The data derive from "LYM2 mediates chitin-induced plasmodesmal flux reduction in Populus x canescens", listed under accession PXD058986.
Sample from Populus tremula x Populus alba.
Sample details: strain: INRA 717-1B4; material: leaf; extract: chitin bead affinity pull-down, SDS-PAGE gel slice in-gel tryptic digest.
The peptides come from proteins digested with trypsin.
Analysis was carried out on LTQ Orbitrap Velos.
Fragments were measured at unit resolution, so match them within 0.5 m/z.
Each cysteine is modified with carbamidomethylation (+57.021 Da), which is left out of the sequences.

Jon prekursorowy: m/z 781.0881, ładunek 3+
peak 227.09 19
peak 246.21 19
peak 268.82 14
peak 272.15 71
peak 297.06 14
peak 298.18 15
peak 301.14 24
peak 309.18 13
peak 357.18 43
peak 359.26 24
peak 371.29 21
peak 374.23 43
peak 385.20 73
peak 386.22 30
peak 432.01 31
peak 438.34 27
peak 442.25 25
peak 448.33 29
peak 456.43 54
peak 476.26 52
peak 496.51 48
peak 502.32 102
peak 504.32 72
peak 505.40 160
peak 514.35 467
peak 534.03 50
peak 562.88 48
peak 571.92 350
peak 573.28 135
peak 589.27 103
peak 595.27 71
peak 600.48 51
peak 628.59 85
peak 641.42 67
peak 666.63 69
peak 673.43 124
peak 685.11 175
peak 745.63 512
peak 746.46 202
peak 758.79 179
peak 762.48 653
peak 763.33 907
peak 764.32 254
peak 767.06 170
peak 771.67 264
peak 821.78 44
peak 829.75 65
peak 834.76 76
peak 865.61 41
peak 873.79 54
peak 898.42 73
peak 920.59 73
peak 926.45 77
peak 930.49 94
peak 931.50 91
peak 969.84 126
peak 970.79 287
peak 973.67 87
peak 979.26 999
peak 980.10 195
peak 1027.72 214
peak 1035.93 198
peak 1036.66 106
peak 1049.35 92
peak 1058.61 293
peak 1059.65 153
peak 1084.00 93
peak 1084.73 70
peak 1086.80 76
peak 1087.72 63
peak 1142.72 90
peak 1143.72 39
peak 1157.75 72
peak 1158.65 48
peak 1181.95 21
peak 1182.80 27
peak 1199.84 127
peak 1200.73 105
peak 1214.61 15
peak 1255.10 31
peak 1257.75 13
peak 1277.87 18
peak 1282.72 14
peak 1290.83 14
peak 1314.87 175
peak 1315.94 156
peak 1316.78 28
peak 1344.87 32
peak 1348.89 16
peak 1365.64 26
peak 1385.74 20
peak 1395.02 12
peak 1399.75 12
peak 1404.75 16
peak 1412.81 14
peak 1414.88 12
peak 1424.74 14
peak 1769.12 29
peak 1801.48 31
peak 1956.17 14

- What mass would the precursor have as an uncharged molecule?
  First m/z − 1.00728, then × 3: 2340.242 Da.

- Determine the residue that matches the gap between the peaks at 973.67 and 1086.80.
  That is a gap of 113.13, so it matches leucine or isoleucine (L/I) (residue mass 113.08).

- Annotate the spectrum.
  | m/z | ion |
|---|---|
| 272.15 | b3 |
| 374.23 | y3 |
| 385.20 | b4 |
| 502.32 | y4 |
| 514.35 | y9(2+) |
| 562.88 | y10-H2O(2+) |
| 571.92 | y10(2+) |
| 573.28 | y5 |
| 600.48 | b11(2+) |
| 628.59 | y11(2+) |
| 685.11 | y12(2+) |
| 920.59 | b17(2+) |
| 930.49 | y8 |
| 973.67 | b9 |
| 979.26 | y17(2+) |
| 1027.72 | y9 |
| 1035.93 | y18(2+) |
| 1084.00 | b20(2+) or y19-NH3(2+) |
| 1086.80 | b10 |
| 1087.72 | b10 M+1 |
| 1142.72 | y10 |
| 1143.72 | y10 M+1 |
| 1182.80 | b11-NH3 |
| 1199.84 | b11 |
| 1200.73 | b11 M+1 |
| 1314.87 | b12 |
| 1315.94 | b12 M+1 |
| 1769.12 | b16 |

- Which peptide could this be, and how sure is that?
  {"SAILPLSQYLLDPQTQAQQAR": 0.99}

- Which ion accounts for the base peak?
  The ion at m/z 979.26 is y17(2+), corresponding to the last 17 residues (PLSQYLLDPQTQAQQAR), charge 2+.